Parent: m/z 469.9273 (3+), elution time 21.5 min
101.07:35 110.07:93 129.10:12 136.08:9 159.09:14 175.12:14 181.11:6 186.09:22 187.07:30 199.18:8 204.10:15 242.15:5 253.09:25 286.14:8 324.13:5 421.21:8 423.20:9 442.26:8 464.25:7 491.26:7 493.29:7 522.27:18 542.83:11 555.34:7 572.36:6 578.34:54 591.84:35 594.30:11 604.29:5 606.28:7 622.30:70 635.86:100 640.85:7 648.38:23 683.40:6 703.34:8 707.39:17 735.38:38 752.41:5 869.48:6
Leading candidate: HDAVVWQLAGRR
How sure: 99%
Other candidates: -
PTMs: none; Formula: C62H98N22O16; Monoisotopic mass: 1406.7531 Da; Precursor error: +4.9 ppm; Bonds covered: 7 of 11; Termini: one end was not made by the enzyme
Fragment matches:
101.07 35 imm. Q
110.07 93 imm. H
129.10 12 ?
136.08 9 ?
159.09 14 imm. W
175.12 14 y1
181.11 6 ?
186.09 22 ?
187.07 30 internal DA
199.18 8 ?
204.10 15 ?
242.15 5 internal QL
253.09 25 b2
286.14 8 internal DAV
324.13 5 b3
421.21 8 ?
423.20 9 b4
442.26 8 y4-17
464.25 7 precursor-17^3
491.26 7 ?
493.29 7 y8^2
522.27 18 b5
542.83 11 y9^2
555.34 7 y5-17
572.36 6 y5
578.34 54 y10^2
591.84 35 ?
594.30 11 ?
604.29 5 ?
606.28 7 ?
622.30 70 ?
635.86 100 y11^2
640.85 7 ?
648.38 23 ?
683.40 6 y6-17
703.34 8 ?
707.39 17 ?
735.38 38 ?
752.41 5 ?
869.48 6 y7-17

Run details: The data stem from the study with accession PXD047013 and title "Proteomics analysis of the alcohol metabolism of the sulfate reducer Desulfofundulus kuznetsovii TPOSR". Species: Desulfofundulus sp. TPOSR. Digested with trypsin. Fragmentation by HCD; spectra measured on Orbitrap Exploris 480.